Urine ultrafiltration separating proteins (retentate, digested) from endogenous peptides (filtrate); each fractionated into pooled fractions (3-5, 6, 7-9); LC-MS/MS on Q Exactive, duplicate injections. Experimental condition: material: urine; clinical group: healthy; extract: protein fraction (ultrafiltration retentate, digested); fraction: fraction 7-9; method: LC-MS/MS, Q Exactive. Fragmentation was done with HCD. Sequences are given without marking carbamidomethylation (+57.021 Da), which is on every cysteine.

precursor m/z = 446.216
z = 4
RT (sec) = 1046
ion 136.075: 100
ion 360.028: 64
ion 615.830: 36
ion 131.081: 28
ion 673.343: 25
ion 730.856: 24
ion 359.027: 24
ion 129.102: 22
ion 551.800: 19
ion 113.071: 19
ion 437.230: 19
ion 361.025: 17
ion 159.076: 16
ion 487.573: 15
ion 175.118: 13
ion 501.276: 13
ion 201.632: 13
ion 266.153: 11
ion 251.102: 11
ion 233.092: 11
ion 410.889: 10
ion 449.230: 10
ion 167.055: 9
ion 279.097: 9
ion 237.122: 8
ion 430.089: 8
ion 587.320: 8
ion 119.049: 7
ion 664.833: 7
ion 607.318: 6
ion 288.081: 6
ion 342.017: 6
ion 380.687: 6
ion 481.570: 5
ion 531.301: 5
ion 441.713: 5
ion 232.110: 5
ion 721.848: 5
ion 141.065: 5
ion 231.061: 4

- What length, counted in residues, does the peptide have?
  16 amino acid residues.

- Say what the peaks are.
  175.12: y1 +R, 201.63: y3 2+ +AR, 531.30: y4 +E, 266.15: y4 2+, 380.69: y6 2+ +ND, 437.23: y7 2+ +L, 501.28: y8 2+ +K, 551.80: y9 2+ +T, 587.32: y10 2+ +A, 615.83: y11 2+ +G, 410.89: y11 3+, 673.34: y12 2+ +D, 449.23: y12 3+, 730.86: y13 2+ +D, 487.57: y13 3+, 159.08: b2 +GT, 607.32: y11-NH3 2+, 664.83: y12-NH3 2+, 721.85: y13-H2O 2+, 141.07: b2-H2O, 131.08: a2, 441.71: parent-H2O 4+, 231.06: int. DD, 251.10: int. YD-CO, 279.10: int. YD, 288.08: int. DDG, 136.08: immonium Y

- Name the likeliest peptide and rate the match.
  1) GTYDDGATKLNDEARR 0.99

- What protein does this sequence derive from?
  Protein FAM3C (FAM3C, Q92520), residues 148 to 163.